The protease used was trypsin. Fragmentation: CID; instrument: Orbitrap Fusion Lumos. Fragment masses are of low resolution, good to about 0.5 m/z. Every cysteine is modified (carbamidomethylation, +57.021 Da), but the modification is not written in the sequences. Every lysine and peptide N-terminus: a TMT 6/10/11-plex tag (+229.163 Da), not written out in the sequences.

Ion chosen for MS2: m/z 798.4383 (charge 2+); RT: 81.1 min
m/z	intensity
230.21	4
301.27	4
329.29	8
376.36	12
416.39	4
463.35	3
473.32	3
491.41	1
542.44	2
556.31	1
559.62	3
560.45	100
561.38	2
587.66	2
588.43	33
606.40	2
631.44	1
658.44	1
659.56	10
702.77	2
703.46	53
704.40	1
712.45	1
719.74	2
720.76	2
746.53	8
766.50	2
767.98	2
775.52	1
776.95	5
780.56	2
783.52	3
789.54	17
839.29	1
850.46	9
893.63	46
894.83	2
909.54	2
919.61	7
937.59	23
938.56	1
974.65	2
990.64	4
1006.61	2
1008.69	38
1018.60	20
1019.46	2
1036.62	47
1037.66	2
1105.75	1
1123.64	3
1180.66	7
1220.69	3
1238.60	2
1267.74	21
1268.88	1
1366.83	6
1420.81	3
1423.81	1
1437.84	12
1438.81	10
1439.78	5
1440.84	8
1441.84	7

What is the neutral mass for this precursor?
In daltons, 1594.862, from (m/z − 1.00728) × 2.

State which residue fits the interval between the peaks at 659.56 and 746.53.
gap=86.97; residue=serine (S); residue mass=87.03

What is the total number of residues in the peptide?
11 residues in total.

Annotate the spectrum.
376.36 (y1+), 463.35 (y2+), 560.45 (y3+), 659.56 (y4+), 746.53 (y5+), 893.63 (y6+), 1008.69 (y7+), 1123.64 (y8+), 1180.66 (y9+), 1267.74 (y10+), 329.29 (b1+), 416.39 (b2+), 473.32 (b3+), 588.43 (b4+), 703.46 (b5+), 850.46 (b6+), 937.59 (b7+), 1036.62 (b8+), 1220.69 (b10+), 542.44 (y3-H2O+), 990.64 (y7-H2O+), 919.61 (b7-H2O+), 1018.60 (b8-H2O+), 301.27 (a1+), 789.54 (parent-H2O++), 561.38 (y3+ iso1), 704.40 (b5+ iso1), 938.56 (b7+ iso1), 1019.46 (b8-H2O+ iso1), 1037.66 (b8+ iso1), 1268.88 (y10+ iso1)

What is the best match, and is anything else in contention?
VSGDDFSVPSK, secure

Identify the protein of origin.
Transcription termination factor 1 (TTF1, Q15361), residues 402 to 412.